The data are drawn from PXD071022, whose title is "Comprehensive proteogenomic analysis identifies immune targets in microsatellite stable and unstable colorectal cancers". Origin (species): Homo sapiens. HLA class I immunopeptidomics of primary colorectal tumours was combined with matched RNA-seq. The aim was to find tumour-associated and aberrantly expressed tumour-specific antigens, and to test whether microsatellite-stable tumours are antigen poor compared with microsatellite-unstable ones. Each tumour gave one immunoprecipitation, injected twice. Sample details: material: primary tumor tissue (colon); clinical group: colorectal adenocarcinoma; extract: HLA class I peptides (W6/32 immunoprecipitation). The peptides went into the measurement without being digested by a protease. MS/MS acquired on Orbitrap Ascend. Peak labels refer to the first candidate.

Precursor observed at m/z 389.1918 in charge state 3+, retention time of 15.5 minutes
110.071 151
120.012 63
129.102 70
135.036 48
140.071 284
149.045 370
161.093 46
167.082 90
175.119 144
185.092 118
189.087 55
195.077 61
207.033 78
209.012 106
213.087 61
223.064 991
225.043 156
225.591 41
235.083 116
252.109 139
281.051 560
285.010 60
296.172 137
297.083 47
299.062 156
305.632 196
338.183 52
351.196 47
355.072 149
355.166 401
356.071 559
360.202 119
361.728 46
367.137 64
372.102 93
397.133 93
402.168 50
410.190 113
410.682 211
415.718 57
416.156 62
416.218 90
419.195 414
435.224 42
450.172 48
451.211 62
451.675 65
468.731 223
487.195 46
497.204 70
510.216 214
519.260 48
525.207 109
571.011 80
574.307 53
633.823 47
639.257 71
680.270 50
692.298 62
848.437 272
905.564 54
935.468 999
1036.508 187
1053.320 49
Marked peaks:
mz,ion
175.119,y1+ +R
338.183,y2+ +Y
296.172,y4++ +PR
360.202,y5++ +Q
848.437,y6+ +E
935.468,y7+ +S
1036.508,y8+ +T
574.307,y4-NH3+
415.718,y6-H2O++
213.087,b2-H2O+
Shortlist: {"ETSEQPRYR": 0.99}
Elemental formula: C48H76N16O18
Calculated monoisotopic mass: 1164.5523 Da
Error: +1.0 ppm
Explained intensity: 21%
Protein match: Phosphatidylinositol 4-phosphate 5-kinase type-1 gamma (PIP5K1C, O60331)
Position in protein: 542-550